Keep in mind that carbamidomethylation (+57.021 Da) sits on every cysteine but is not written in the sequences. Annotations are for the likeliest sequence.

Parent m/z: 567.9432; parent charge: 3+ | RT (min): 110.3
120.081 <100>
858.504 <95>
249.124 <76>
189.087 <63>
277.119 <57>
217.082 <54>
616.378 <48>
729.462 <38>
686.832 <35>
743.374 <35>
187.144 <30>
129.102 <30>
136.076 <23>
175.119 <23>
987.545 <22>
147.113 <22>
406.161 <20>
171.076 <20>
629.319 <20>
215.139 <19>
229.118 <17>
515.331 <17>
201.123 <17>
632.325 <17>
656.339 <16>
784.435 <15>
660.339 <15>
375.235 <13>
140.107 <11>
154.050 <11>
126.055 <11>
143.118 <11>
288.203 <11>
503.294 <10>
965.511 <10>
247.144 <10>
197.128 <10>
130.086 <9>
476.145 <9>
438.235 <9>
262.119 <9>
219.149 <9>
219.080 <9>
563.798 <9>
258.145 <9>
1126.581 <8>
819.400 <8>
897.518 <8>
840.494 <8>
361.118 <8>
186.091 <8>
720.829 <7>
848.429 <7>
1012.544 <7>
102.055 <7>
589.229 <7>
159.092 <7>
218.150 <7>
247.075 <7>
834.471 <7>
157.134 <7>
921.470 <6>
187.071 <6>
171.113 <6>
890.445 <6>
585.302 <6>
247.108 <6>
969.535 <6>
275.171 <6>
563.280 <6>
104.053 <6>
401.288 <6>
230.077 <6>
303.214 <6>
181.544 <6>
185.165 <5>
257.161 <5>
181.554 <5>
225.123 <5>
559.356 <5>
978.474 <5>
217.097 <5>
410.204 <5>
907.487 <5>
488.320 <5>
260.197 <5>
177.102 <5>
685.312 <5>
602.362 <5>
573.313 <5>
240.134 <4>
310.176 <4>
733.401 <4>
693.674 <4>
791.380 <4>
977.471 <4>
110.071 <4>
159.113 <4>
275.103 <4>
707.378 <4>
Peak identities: [(102.055, "Imm-E"), (104.053, "Imm-M"), (120.081, "Imm-F"), (129.102, "y1-18"), (130.086, "y1-17"), (136.076, "Imm-Y"), (147.113, "y1"), (189.087, "a2"), (217.082, "b2"), (257.161, "y2-18"), (258.145, "y2-17"), (275.171, "y2"), (361.118, "internal DMN"), (438.235, "y3"), (476.145, "internal DMND"), (563.798, "y9^2+"), (585.302, "y4"), (629.319, "y10^2+"), (656.339, "y5"), (686.832, "y11^2+"), (743.374, "y12^2+"), (784.435, "y6"), (897.518, "y7"), (1012.544, "y8"), (1126.581, "y9")]
Interpretation: SEIDMNDIKAFYQK
Confidence: 99%
Mods: none | Bonds covered: 12 of 13 | From protein: Annexin A1 (ANXA1, P04083) | Location: 304-317 | Neutral mass: 1700.808 Da
Likely co-fragmented peptide: FEELTNLIR/2 at m/z 567.81, with y1 175.119, b2 277.119, y2 288.203, y3 401.288, b3 406.161, y4 515.331, y5 616.378, y6 729.462, y7 858.504, y8 987.545

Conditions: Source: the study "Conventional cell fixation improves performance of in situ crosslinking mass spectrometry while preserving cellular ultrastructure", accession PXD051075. The study covers Escherichia coli and Homo sapiens. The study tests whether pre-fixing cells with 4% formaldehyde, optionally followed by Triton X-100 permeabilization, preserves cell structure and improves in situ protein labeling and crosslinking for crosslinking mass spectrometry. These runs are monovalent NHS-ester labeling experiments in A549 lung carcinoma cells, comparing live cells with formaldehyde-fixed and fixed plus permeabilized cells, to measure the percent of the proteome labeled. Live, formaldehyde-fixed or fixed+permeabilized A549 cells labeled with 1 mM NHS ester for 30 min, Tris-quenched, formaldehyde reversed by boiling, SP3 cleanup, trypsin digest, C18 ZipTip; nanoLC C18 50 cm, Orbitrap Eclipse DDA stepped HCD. Sample conditions: strain: A549; material: cells; treatment: no fixation; dose: 1 mM labeling reagent; time: 30 min labeling; medium: Ham's F-12K with 10% FBS. The proteins underwent trypsin digestion. Instrument and fragmentation method: Orbitrap Eclipse, HCD.